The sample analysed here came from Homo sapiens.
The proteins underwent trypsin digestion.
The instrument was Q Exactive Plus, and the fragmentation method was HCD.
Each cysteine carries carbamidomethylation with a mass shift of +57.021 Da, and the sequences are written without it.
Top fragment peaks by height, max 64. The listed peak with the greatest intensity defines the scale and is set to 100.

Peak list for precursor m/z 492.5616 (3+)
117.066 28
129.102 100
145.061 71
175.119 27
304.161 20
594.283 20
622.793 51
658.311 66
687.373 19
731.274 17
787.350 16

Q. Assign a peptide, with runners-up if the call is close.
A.
1) SGSGGGSAKEPQEER, very strong

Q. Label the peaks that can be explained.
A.
a2: 117.066
b2: 145.061
y1: 175.119
y2: 304.161
y11²⁺: 594.283
y12²⁺: 622.793
y5: 658.311
y6: 787.350

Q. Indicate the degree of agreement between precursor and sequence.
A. Calculated m/z: 492.5622; error: -1.2 ppm.

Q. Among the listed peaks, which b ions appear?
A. b2.